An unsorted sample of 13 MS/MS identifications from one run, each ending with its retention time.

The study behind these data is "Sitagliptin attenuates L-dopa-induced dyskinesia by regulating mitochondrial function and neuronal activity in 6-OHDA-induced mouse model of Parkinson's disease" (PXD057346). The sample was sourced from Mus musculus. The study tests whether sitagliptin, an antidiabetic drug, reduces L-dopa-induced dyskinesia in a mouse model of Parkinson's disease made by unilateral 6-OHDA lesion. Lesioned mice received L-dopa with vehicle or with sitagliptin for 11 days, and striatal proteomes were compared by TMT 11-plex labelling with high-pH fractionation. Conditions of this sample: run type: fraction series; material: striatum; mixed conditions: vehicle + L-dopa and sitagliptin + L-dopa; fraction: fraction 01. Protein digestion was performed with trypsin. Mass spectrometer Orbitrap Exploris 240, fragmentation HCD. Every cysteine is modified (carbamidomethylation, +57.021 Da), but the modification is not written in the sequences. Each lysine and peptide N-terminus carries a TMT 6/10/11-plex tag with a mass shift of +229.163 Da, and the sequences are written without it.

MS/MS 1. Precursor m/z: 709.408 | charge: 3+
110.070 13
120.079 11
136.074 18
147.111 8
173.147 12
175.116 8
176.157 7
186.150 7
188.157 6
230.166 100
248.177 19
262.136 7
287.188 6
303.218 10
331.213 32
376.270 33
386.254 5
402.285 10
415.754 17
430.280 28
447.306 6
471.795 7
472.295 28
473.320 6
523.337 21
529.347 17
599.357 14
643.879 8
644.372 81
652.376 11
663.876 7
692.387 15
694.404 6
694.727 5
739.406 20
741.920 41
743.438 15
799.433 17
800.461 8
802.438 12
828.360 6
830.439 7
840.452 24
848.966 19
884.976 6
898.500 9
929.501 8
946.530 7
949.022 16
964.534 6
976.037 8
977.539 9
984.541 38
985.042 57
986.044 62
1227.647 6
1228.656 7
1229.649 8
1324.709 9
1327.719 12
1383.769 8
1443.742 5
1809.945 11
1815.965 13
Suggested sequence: TVVDVGEKTSEFK
How sure: near certain
Peak annotations: whole tag (230.166) | b4+ (644.372) | y9++ (741.920) | y1+ (376.270) | b1+ (331.213) | b2+ (430.280) | y5+ (840.452) | y2+ (523.337) | y4+ (739.406) | y11++ (848.966) | b3+ (529.347) | y10++ (799.433) | y8++ (692.387) | b5+ (743.438) | y6++ (599.357) | b11++ (802.438) | y3+ (652.376) | immonium F (120.079) | a2+ (402.285) | a1+ (303.218) | y12++ (898.500) | b7+ (929.501) | b6+ (800.461) | y8+ (1383.769) | b8++ (643.879) | y7++ (663.876) | b9++ (694.404)
Recorded at 60.6 min

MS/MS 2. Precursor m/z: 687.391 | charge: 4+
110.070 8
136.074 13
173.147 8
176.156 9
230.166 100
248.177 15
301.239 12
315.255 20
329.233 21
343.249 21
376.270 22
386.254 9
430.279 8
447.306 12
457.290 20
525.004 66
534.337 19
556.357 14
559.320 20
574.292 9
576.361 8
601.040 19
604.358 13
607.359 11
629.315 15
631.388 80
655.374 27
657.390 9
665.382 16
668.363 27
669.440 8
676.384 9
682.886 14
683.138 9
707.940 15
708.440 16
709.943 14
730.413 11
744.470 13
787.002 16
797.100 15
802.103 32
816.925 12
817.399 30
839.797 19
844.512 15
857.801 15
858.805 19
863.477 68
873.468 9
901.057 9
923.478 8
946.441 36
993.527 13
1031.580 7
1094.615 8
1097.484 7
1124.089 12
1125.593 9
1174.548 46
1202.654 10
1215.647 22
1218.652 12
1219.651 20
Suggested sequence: ISEEEELDTKLTRIPSAK
How sure: near certain
Peak annotations: whole tag (230.166) | y4+ (631.388) | y10+++ (525.004) | b8+ (1174.548) | b6+ (946.441) | y17+++ (802.103) | b5+ (817.399) | b13+++ (668.363) | y1+ (376.270) | b1+ (343.249) | a1+ (315.255) | b3+ (559.320) | y3+ (534.337) | y12+++ (601.040) | y10++ (787.002) | y11++ (844.512) | parent-H2O++++ (682.886) | y5+ (744.470) | b13-NH3++ (993.527) | y2+ (447.306) | b10++ (816.925) | y17++ (1202.654) | parent-NH3++++ (683.138) | b11++ (873.468) | y12++ (901.057) | b2+ (430.279) | y15++ (1094.615)
Recorded at 66.6 min

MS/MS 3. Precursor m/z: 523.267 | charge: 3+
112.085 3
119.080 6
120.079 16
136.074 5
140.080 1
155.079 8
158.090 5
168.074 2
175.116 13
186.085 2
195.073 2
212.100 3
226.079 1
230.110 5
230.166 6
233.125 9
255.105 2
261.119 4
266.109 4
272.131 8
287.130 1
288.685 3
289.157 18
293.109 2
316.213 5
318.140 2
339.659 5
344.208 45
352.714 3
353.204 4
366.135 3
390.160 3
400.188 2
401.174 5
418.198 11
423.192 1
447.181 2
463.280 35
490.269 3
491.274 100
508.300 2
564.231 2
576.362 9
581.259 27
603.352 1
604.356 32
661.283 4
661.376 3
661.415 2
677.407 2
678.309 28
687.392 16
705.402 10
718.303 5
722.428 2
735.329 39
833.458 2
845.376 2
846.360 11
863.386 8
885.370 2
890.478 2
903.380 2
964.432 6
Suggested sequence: NFITQGPYENR
How sure: near certain
Peak annotations: b2+ (491.274) | b1+ (344.208) | y6+ (735.329) | a2+ (463.280) | b3+ (604.356) | y5+ (678.309) | y4+ (581.259) | y2+ (289.157) | immonium F (120.079) | b4-H2O+ (687.392) | y1+ (175.116) | y7-NH3+ (846.360) | y3+ (418.198) | b4+ (705.402) | a3+ (576.362) | internal-PY-CO (233.125) | internal-GP (155.079) | y7+ (863.386) | y2-NH3+ (272.131) | whole tag (230.166) | y8+ (964.432) | y5++ (339.659) | y6-NH3+ (718.303) | y1-NH3+ (158.090) | y3-NH3+ (401.174) | immonium Y (136.074) | a1+ (316.213) | internal-TQ (230.110) | y5-NH3+ (661.283) | internal-PY (261.119) | internal-PYE (390.160) | internal-TQ-H2O (212.100) | immonium R-NH3 (112.085) | internal-GPY (318.140) | y3-H2O+ (400.188) | y7-H2O+ (845.376) | b5+ (833.458) | internal-QG (186.085) | internal-YE (293.109) | y4-NH3+ (564.231) | a4+ (677.407) | b6+ (890.478) | internal-GPYE (447.181) | y7-H2O++ (423.192) | internal-TQG (287.130)
Recorded at 50.4 min

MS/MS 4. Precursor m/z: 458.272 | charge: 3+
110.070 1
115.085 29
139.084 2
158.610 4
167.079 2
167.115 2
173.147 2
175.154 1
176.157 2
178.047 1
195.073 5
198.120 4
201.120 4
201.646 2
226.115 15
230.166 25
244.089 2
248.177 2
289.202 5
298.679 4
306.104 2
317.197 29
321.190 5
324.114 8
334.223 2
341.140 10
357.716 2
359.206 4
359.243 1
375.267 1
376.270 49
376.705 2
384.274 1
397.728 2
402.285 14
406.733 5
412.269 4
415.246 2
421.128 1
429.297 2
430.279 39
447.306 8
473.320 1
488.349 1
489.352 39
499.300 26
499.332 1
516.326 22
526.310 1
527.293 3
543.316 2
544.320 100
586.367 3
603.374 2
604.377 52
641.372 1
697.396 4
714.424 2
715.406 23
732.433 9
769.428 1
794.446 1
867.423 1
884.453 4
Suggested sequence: SLNPQDIK
How sure: near certain
Peak annotations: b3+ (544.320) | y3+ (604.377) | y1+ (376.270) | y2+ (489.352) | b2+ (430.279) | b1+ (317.197) | whole tag (230.166) | y4-NH3+ (715.406) | a3+ (516.326) | internal-PQ (226.115) | a2+ (402.285) | internal-PQD (341.140) | y4+ (732.433) | y5-NH3++ (406.733) | a1+ (289.202) | b6+ (884.453) | internal-PQ-CO (198.120) | b2-H2O+ (412.269) | y3-H2O+ (586.367) | b3-NH3+ (527.293) | internal-QD (244.089) | y4-H2O+ (714.424) | y5++ (415.246) | y4-H2O++ (357.716) | b4+ (641.372) | b3-H2O+ (526.310) | y1-NH3+ (359.243) | b6-NH3+ (867.423) | b5+ (769.428)
Recorded at 50.6 min

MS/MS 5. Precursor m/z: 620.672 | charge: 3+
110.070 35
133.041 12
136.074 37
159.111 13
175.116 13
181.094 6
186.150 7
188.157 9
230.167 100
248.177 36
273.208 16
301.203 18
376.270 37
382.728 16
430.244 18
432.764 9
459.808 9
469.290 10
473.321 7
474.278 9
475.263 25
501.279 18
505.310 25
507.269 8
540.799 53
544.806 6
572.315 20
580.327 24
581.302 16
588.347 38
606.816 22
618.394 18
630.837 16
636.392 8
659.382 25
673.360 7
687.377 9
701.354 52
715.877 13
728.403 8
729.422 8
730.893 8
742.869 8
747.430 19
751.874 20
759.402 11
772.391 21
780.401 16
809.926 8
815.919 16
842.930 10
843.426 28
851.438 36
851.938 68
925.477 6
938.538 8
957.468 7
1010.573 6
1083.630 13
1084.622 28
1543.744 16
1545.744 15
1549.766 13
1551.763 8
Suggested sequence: AEAAEAANRELEK
How sure: near certain
Peak annotations: whole tag (230.167) | b5+ (701.354) | y1+ (376.270) | b7+ (843.426) | y2+ (505.310) | y8++ (580.327) | b6+ (772.391) | b4+ (572.315) | y4+ (747.430) | b3+ (501.279) | y3+ (618.394) | b1+ (301.203) | b2+ (430.244) | y12++ (780.401) | a1+ (273.208) | y11++ (715.877) | b12++ (742.869) | y4-H2O+ (729.422) | b8+ (957.468) | a5+ (673.360) | y7++ (544.806)
Recorded at 36.8 min

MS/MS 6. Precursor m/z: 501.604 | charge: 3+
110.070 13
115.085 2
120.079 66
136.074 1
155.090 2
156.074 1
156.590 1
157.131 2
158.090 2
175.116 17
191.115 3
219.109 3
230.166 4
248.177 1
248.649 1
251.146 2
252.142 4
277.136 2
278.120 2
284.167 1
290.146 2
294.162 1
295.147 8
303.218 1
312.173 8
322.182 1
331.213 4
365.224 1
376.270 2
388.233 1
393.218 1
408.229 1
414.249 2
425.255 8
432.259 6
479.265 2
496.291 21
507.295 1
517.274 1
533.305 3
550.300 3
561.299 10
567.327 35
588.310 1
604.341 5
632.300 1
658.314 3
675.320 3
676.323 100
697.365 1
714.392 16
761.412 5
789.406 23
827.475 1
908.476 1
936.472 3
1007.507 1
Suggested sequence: TTEDLFAAIHR
How sure: near certain
Peak annotations: b4+ (676.323) | immonium F (120.079) | y5+ (567.327) | b5+ (789.406) | y4+ (496.291) | y1+ (175.116) | y6+ (714.392) | immonium H (110.070) | b3+ (561.299) | y2+ (312.173) | y3+ (425.255) | y2-NH3+ (295.147) | b2+ (432.259) | a5+ (761.412) | whole tag (230.166) | b1+ (331.213) | y5-NH3+ (550.300) | b6+ (936.472) | b4-H2O+ (658.314) | internal-FA (219.109) | a3+ (533.305) | internal-FA-CO (191.115) | y1-NH3+ (158.090) | y4-NH3+ (479.265) | internal-IH (251.146) | internal-FAA (290.146) | y5++ (284.167) | y3-NH3+ (408.229) | y2++ (156.590) | internal-AIH (322.182) | y4++ (248.649) | y6-NH3+ (697.365) | internal-AAIH (393.218) | a6+ (908.476) | y7+ (827.475) | y2-H2O+ (294.162) | b7+ (1007.507) | a1+ (303.218)
Recorded at 61.0 min

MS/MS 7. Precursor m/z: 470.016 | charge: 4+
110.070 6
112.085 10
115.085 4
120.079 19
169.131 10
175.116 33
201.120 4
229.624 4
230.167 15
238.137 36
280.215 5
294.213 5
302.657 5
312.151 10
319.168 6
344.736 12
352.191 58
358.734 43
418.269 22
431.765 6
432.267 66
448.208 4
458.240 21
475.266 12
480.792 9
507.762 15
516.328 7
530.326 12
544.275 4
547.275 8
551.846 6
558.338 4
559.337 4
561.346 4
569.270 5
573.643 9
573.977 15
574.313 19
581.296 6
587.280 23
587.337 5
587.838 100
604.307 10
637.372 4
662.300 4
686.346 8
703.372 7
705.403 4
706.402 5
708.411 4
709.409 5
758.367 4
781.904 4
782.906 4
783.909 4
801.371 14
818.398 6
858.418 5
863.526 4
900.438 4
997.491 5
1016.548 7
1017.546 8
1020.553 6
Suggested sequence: KEFPVDVEGSRR
How sure: near certain
Peak annotations: b6++ (587.838) | b3++ (432.267) | y6++ (352.191) | b2++ (358.734) | y4++ (238.137) | y1+ (175.116) | y5-NH3+ (587.280) | y4-NH3+ (458.240) | immonium F (120.079) | whole tag (230.167) | y9++ (507.762) | y7-NH3+ (801.371) | b5++ (530.326) | y4+ (475.266) | y5+ (604.307) | immonium R-NH3 (112.085) | internal-PVD (312.151) | b4++ (480.792) | y6-NH3+ (686.346) | y6+ (703.372) | y7+ (818.398) | y10++ (581.296) | y9-NH3+ (997.491) | b1++ (294.213) | y5++ (302.657) | y8-NH3+ (900.438) | b3+ (863.526) | b7++ (637.372) | y4-NH3++ (229.624)
Recorded at 36.6 min

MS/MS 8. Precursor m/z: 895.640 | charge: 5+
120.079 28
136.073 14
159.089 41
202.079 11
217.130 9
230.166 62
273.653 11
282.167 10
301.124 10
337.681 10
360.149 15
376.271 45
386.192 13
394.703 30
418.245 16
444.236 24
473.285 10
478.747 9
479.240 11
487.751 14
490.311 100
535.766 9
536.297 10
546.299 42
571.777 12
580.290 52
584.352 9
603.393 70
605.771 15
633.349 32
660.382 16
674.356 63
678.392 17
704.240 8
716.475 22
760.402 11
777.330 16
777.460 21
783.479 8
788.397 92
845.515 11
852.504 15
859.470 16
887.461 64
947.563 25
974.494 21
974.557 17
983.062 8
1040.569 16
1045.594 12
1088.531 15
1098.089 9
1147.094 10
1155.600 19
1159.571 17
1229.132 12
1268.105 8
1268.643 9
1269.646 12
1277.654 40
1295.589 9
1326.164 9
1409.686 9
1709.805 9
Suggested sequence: TSQQNVSNASEGSTWNPFDDDNFSKLTAEELLNK
How sure: near certain
Peak annotations: y2+ (490.311) | b5+ (788.397) | y3+ (603.393) | b6+ (887.461) | b4+ (674.356) | whole tag (230.166) | y1+ (376.271) | b3+ (546.299) | immonium W (159.089) | y18++ (1277.654) | immonium F (120.079) | y4+ (716.475) | b7+ (974.494) | y16++ (1155.600) | y6+ (974.557) | b9+ (1159.571) | b2+ (418.245) | a6+ (859.470) | y14++ (1040.569) | y11++ (852.504) | internal-PFD (360.149) | b8+ (1088.531) | y7+ (1045.594) | y17++ (1229.132) | a5+ (760.402) | internal-SN (202.079) | y5+ (845.515) | internal-WN (301.124) | y2-NH3+ (473.285) | y16-NH3++ (1147.094) | y18-H2O++ (1268.643) | y19-NH3++ (1326.164) | y15++ (1098.089) | y13++ (983.062) | internal-PFDDDN (704.240)
Recorded at 105.5 min

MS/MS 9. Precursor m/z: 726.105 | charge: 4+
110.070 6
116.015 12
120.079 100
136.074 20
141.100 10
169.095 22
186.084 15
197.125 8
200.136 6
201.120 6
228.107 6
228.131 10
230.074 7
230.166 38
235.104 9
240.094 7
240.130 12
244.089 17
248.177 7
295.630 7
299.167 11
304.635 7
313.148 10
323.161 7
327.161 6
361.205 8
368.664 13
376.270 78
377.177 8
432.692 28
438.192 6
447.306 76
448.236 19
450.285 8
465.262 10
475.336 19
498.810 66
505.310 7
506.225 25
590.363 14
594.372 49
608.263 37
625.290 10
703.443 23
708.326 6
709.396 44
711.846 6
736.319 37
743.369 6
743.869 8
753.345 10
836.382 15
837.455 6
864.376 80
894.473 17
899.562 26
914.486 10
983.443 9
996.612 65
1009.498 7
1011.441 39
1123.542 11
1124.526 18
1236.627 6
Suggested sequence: MSCQQFIANLDQLNDGQDFAK
How sure: near certain
Peak annotations: immonium F (120.079) | b5+ (864.376) | y1+ (376.270) | y2+ (447.306) | y3+ (594.372) | y4+ (709.396) | b6+ (1011.441) | whole tag (230.166) | b3+ (608.263) | b4+ (736.319) | b2+ (448.236) | b7+ (1124.526) | internal-DQ (244.089) | y6+ (894.473) | internal-AN (186.084) | a5+ (836.382) | y8+ (1123.542) | internal-IAN (299.167) | internal-NL (228.131) | a6+ (983.443) | b1+ (361.205) | internal-ND (230.074) | y7+ (1009.498) | y5+ (837.455) | y9+ (1236.627) | internal-NL-CO (200.136) | a4+ (708.326)
Recorded at 99.0 min

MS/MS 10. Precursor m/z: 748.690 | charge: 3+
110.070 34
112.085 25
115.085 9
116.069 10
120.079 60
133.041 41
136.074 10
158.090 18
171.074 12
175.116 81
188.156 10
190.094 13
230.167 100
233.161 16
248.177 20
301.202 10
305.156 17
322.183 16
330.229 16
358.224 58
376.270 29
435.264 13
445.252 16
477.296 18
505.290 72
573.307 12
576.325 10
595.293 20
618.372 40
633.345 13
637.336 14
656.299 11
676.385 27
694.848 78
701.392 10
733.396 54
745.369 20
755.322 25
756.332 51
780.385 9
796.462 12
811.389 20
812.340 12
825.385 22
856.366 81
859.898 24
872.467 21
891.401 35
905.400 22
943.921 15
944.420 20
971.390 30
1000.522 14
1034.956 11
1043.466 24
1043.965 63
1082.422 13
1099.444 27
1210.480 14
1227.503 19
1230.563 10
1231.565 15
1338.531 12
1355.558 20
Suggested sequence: QFIDRQQQDTCCLFR
How sure: near certain
Peak annotations: whole tag (230.167) | y1+ (175.116) | y6+ (856.366) | b9++ (694.848) | b2+ (505.290) | immonium F (120.079) | b1+ (358.224) | b4+ (733.396) | y11++ (756.332) | immonium C(cam) (133.041) | b3+ (618.372) | y7+ (971.390) | y8+ (1099.444) | y5+ (755.322) | immonium R-NH3 (112.085) | b12++ (905.400) | b11++ (825.385) | b5-NH3+ (872.467) | y14++ iso1 (944.420) | b10++ (745.369) | y4+ (595.293) | y10+ (1355.558) | y9+ (1227.503) | a2+ (477.296) | y1-NH3+ (158.090) | y2-NH3+ (305.156) | a1+ (330.229) | b5++ (445.252) | y2+ (322.183) | y14++ (943.921) | b6-NH3+ (1000.522) | b8++ (637.336) | y9-NH3+ (1210.480) | y3+ (435.264) | y8-NH3+ (1082.422) | y10-NH3+ (1338.531) | b7++ (573.307)
Recorded at 54.2 min

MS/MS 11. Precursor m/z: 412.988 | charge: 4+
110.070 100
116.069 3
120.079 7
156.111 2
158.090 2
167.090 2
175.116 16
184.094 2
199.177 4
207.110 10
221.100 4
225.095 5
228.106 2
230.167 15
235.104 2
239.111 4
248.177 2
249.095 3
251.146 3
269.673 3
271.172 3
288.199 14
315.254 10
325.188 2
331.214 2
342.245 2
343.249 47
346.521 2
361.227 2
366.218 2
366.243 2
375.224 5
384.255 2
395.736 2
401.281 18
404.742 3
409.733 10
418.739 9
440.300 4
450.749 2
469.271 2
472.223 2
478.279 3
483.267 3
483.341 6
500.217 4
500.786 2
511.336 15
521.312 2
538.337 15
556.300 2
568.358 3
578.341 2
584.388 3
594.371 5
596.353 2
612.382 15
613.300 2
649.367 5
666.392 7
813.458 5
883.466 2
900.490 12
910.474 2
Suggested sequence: LPATHSFQHLLR
How sure: near certain
Peak annotations: immonium H (110.070) | b1+ (343.249) | y3+ (401.281) | y1+ (175.116) | b3+ (511.336) | whole tag (230.167) | b4+ (612.382) | y4+ (538.337) | y2+ (288.199) | y7+ (900.490) | a1+ (315.254) | b6-H2O++ (409.733) | internal-SF-CO (207.110) | b6++ (418.739) | y5+ (666.392) | immonium F (120.079) | a3+ (483.341) | y6+ (813.458) | b5++ (375.224) | y5-NH3+ (649.367) | internal-HS (225.095) | b4-H2O+ (594.371) | internal-HSFQ (500.217) | internal-TH-H2O (221.100) | b2+ (440.300) | internal-TH (239.111) | y4++ (269.673) | b7-H2O++ (483.267) | y2-NH3+ (271.172) | a4+ (584.388) | internal-HL (251.146) | internal-SF (235.104) | y7-NH3+ (883.466) | y1-NH3+ (158.090) | y5-NH3++ (325.188) | b8++ (556.300) | b5-H2O++ (366.218) | y8+++ (346.521) | y7++ (450.749) | y3-NH3+ (384.255) | y4-NH3+ (521.312)
Recorded at 46.5 min

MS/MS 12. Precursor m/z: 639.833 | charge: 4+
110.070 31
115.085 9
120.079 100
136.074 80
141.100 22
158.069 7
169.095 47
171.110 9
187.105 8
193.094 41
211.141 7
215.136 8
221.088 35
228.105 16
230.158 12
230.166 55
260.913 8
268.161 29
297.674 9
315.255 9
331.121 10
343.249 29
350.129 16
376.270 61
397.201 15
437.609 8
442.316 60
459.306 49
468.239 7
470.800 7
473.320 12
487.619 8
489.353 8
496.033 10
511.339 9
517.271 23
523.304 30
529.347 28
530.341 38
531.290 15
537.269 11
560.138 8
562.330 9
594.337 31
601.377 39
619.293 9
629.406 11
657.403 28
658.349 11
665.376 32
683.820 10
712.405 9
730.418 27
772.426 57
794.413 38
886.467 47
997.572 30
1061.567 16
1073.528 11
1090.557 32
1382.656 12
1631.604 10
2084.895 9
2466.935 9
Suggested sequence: LVSQDNFGYELPAVEAAM(ox)K
How sure: near certain
Peak annotations: immonium F (120.079) | immonium Y (136.074) | y1+ (376.270) | b2+ (442.316) | b5+ (772.426) | whole tag (230.166) | y2-CH4SO+ (459.306) | b6+ (886.467) | internal-PA (169.095) | internal-GY-CO (193.094) | y4-CH4SO+ (601.377) | y5+ (794.413) | y3-CH4SO+ (530.341) | internal-GY (221.088) | y4+ (665.376) | b8+ (1090.557) | y3+ (594.337) | y2+ (523.304) | y8-CH4SO+ (997.572) | internal-PAV (268.161) | b1+ (343.249) | b4+ (657.403) | b3+ (529.347) | y5-CH4SO+ (730.418) | internal-PA-CO (141.100) | internal-GYE (350.129) | y8+ (1061.567) | internal-PAVE (397.201) | y8++ (531.290) | b10+ (1382.656) | b8-NH3+ (1073.528) | a4+ (629.406) | internal-SQD (331.121) | a1+ (315.255) | internal-AV (171.110) | y3++ (297.674) | b3-H2O+ (511.339) | internal-VS (187.105) | internal-LP (211.141) | internal-PAVEA (468.239)
Recorded at 94.1 min

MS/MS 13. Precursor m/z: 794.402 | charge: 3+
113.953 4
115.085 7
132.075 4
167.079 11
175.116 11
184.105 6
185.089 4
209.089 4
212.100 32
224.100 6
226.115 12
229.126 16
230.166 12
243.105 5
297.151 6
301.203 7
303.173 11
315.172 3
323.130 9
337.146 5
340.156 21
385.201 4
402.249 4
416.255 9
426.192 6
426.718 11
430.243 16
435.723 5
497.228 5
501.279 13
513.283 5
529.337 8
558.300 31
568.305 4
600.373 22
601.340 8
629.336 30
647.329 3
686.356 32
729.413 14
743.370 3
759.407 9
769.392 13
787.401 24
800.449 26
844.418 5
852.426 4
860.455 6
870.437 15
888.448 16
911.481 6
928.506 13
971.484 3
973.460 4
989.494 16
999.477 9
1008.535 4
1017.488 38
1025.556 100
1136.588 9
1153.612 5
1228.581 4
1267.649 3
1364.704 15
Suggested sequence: AEAGAGTTEPNQPQAEALLGAR
How sure: near certain
Peak annotations: y10+ (1025.556) | b9+ (1017.488) | internal-PN (212.100) | b6+ (686.356) | b4+ (558.300) | b5+ (629.336) | y8+ (800.449) | b7+ (787.401) | y6+ (600.373) | internal-PNQ (340.156) | b8+ (888.448) | y2-NH3+ (229.126) | b2+ (430.243) | a9+ (989.494) | y13+ (1364.704) | b8-H2O+ (870.437) | y7+ (729.413) | b7-H2O+ (769.392) | y9+ (928.506) | b3+ (501.279) | internal-QP (226.115) | whole tag (230.166) | y3+ (303.173) | y1+ (175.116) | y11-NH3+ (1136.588) | b9-H2O+ (999.477) | y4+ (416.255) | a7+ (759.407) | a5+ (601.340) | y5+ (529.337) | b1+ (301.203) | internal-PN-CO (184.105) | internal-PQA (297.151) | internal-PQAE (426.192) | y9-NH3+ (911.481) | a8+ (860.455) | y10++ (513.283) | internal-NQ (243.105) | internal-PQAEA (497.228) | y11+ (1153.612) | y11-H2O++ (568.305) | b11+ (1228.581) | y10-NH3+ (1008.535) | internal-AEAL (385.201) | a2+ (402.249) | y12+ (1267.649)
Recorded at 58.1 min